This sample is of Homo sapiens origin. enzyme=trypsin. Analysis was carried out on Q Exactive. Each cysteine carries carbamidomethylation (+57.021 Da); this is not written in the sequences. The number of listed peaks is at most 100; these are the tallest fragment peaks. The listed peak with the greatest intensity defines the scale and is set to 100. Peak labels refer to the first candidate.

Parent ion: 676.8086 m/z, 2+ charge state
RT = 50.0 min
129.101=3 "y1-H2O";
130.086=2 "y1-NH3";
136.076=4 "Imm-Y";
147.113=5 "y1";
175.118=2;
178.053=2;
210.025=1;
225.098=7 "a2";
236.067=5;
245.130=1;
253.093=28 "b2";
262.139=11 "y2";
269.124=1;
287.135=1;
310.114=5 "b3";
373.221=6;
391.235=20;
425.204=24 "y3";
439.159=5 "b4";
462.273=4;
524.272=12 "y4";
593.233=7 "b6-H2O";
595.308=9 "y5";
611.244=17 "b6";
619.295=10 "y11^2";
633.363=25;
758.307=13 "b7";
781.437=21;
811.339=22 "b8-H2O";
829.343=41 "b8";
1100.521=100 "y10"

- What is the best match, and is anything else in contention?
  * DHGETAFAVYDK (99%)

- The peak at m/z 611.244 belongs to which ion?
  m/z 611.244, ion b6, the first 6 residues (DHGETA), charge 1+.

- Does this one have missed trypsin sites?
  Zero missed sites.

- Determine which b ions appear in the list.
  b2, b3, b4, b6, b7 and b8.

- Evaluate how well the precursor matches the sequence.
  Calc. m/z 676.8095, error -1.3 ppm.